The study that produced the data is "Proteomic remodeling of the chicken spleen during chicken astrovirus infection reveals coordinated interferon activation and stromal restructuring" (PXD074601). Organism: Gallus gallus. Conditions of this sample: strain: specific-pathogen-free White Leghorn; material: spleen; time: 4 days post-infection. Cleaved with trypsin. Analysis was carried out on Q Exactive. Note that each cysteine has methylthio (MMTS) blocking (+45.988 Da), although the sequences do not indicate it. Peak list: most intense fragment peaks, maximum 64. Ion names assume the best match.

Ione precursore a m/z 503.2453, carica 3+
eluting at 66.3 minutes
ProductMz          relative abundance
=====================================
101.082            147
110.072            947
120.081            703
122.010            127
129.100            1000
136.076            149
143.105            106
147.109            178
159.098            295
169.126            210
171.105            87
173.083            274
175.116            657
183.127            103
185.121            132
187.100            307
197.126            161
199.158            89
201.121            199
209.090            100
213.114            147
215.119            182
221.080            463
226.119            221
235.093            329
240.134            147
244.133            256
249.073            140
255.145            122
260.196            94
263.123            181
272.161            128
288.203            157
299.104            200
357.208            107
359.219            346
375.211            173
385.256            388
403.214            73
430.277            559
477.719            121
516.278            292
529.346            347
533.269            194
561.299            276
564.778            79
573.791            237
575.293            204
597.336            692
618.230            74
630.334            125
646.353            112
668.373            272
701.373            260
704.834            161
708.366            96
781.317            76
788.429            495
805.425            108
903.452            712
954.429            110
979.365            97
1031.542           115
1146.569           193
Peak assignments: 175.12 y1, 288.20 y2, 430.28 y4, 529.35 y5, 788.43 y8, 903.45 y9, 1031.54 y10, 516.28 y10^2, 1146.57 y11, 573.79 y11^2, 630.33 y12^2, 704.83 y13^2, 249.07 b2, 221.08 a2
Assignment: VCIDKDSGDVAALR
Chance of being right: 0.99
Elemental formula: C61H106N18O22S2
Precursor error: -2.0 ppm
Bond coverage: 10 of 13
Observed mass: 1506.714 Da